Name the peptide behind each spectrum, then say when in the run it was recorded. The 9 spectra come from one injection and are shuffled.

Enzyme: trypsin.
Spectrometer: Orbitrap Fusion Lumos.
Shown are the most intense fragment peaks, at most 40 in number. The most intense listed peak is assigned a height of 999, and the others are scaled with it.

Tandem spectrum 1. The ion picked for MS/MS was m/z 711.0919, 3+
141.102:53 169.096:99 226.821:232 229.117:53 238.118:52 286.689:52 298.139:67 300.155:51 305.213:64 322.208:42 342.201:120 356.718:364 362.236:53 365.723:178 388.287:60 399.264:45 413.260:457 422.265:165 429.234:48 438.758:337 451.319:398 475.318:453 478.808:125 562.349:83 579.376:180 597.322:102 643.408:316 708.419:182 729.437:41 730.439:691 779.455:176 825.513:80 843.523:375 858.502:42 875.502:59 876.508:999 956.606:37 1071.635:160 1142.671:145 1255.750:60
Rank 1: [+304.2071]-GLPASILDALPAEQK[+304.2071] (99%)
Matched peaks:
451.319	y1+
579.376	y2+
708.419	y3+
779.455	y4+
876.508	y5+
438.758	y5++
362.236	b1+
475.318	b2+
643.408	b4+
730.439	b5+
843.523	b6+
956.606	b7+
1071.635	b8+
1142.671	b9+
1255.750	b10+
562.349	y2-NH3+
858.502	y5-H2O+
825.513	b6-H2O+
141.102	int PA-CO
169.096	int PA
229.117	int LD
298.139	int PAE
300.155	int LDA
342.201	int ILD
429.234	int SILD
597.322	int PASILD
305.213	tag ion
Retention time: 86.7 min

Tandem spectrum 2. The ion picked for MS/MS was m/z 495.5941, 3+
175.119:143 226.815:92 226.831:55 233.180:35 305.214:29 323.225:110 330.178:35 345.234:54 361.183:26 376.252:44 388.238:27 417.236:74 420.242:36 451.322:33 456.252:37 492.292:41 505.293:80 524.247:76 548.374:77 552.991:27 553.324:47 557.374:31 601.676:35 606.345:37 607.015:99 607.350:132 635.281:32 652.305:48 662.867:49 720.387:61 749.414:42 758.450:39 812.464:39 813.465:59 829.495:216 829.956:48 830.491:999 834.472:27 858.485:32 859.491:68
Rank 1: [+304.2071]-AETNIQYEGR (99%)
Matched peaks:
175.119	y1+
361.183	y3+
524.247	y4+
652.305	y5+
376.252	b1+
505.293	b2+
606.345	b3+
720.387	b4+
635.281	y5-NH3+
305.214	tag ion
Retention time: 40.2 min

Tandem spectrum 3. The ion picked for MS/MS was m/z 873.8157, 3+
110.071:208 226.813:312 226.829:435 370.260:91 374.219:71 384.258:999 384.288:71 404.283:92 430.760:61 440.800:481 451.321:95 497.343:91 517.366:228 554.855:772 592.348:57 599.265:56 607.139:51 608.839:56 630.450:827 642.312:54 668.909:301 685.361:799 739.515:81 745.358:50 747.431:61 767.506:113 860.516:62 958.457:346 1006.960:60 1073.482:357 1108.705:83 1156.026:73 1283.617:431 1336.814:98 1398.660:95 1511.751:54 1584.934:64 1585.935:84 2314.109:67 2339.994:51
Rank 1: [+304.2071]-VLLHLIDIDPIDGTDPVENAR (99%)
Matched peaks:
685.361	y6+
958.457	y9+
1073.482	y10+
1283.617	y12+
642.312	y12++
1398.660	y13+
404.283	b1+
517.366	b2+
630.450	b3+
767.506	b4+
384.258	b4++
440.800	b5++
497.343	b6++
1108.705	b7+
554.855	b7++
1336.814	b9+
668.909	b9++
739.515	a4+
599.265	int PIDGTD
110.071	H immonium
Retention time: 89.6 min

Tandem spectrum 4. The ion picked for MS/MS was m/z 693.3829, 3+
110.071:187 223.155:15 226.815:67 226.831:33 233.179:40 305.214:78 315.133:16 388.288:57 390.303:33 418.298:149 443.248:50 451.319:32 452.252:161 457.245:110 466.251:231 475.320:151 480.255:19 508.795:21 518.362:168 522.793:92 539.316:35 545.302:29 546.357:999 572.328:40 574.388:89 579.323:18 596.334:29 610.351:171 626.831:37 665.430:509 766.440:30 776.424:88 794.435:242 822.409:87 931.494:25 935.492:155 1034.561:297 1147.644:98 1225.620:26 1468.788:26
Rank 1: [+304.2071]-FSAPSHIVLENVTFGR (99%)
Matched peaks:
480.255	y4+
579.323	y5+
822.409	y7+
935.492	y8+
1034.561	y9+
1147.644	y10+
1468.788	y13+
539.316	b2+
610.351	b3+
794.435	b5+
931.494	b6+
466.251	b6++
522.793	b7++
572.328	b8++
776.424	b5-H2O+
457.245	b6-H2O++
766.440	a5+
110.071	H immonium
305.214	tag ion
Retention time: 77.0 min

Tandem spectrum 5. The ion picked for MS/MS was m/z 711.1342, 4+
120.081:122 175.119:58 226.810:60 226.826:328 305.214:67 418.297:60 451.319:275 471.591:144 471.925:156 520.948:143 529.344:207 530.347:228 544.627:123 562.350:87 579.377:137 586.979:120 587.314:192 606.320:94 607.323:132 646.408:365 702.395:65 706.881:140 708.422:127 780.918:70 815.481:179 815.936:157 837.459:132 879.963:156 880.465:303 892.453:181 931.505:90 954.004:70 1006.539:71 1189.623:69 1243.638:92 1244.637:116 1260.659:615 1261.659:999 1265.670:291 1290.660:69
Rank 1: [+304.2071]-LLDPNRFHDFAQFVEEQK[+304.2071] (99%)
Matched peaks:
451.319	y1+
579.377	y2+
708.422	y3+
837.459	y4+
418.297	b1+
646.408	b3+
706.881	b9++
471.591	b9+++
815.936	b11++
879.963	b12++
586.979	b12+++
562.350	y2-NH3+
1265.670	y8-NH3+
120.081	F immonium
305.214	tag ion
471.925	b9+++ isotope
587.314	b12+++ isotope
880.465	b12++ isotope
Retention time: 85.6 min

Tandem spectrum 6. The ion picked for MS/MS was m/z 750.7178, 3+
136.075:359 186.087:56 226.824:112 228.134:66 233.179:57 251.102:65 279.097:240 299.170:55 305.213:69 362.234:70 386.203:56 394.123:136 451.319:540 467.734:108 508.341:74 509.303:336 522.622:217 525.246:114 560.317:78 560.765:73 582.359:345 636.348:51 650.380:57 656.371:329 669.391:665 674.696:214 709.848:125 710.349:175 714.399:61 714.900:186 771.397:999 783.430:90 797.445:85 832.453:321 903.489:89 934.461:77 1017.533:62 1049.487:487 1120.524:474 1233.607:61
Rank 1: [+304.2071]-GFFDYDALNAYSMK[+304.2071] (99%)
Matched peaks:
451.319	y1+
582.359	y2+
669.391	y3+
832.453	y4+
903.489	y5+
1017.533	y6+
362.234	b1+
509.303	b2+
656.371	b3+
771.397	b4+
934.461	b5+
1049.487	b6+
1120.524	b7+
1233.607	b8+
186.087	int NA
228.134	int LN
251.102	int YS
279.097	int DY
299.170	int ALN
394.123	int DYD
136.075	Y immonium
305.213	tag ion
Retention time: 86.5 min

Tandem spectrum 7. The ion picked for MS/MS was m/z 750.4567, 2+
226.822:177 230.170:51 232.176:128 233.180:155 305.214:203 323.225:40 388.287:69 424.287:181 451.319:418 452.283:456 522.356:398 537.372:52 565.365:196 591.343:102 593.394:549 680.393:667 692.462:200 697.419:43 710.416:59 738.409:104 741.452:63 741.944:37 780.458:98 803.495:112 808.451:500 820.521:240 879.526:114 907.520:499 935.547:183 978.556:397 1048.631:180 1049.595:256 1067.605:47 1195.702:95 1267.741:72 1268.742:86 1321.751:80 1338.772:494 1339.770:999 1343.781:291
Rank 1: [+304.2071]-FLDQVAAK[+304.2071] (99%)
Matched peaks:
451.319	y1+
522.356	y2+
593.394	y3+
692.462	y4+
820.521	y5+
935.547	y6+
1048.631	y7+
452.283	b1+
565.365	b2+
680.393	b3+
808.451	b4+
907.520	b5+
978.556	b6+
1049.595	b7+
803.495	y5-NH3+
424.287	a1+
537.372	a2+
780.458	a4+
879.526	a5+
741.452	p-H2O++
741.944	p-NH3++
305.214	tag ion
Retention time: 71.4 min

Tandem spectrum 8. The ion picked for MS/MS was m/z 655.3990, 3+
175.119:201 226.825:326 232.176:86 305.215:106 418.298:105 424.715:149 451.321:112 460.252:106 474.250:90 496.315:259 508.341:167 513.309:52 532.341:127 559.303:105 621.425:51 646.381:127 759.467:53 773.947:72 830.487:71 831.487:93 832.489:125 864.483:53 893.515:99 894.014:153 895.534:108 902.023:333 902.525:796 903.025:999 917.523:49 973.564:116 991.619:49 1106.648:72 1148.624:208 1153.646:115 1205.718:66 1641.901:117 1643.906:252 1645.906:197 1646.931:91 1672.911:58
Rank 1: [+304.2071]-LNNLVDK[+304.2071]GLVDR (99%)
Matched peaks:
175.119	y1+
991.619	y6+
496.315	y6++
1106.648	y7+
1205.718	y8+
773.947	y11++
418.298	b1+
532.341	b2+
646.381	b3+
759.467	b4+
973.564	b6+
895.534	b11++
305.215	tag ion
Retention time: 70.4 min

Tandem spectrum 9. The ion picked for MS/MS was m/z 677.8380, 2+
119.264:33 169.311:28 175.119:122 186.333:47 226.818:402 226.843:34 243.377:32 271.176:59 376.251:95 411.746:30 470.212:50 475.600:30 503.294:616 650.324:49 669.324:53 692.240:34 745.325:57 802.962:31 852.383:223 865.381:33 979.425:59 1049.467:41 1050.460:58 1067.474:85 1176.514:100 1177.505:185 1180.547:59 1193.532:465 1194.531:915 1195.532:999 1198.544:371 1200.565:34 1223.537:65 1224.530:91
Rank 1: [+304.2071]-ANC[+57.0215]SDSQLR (99%)
Matched peaks:
175.119	y1+
503.294	y4+
865.381	y7+
979.425	y8+
376.251	b1+
650.324	b3+
852.383	b5+
1067.474	b7+
1180.547	b8+
271.176	y2-NH3+
1049.467	b7-H2O+
669.324	p-NH3++
Retention time: 29.8 min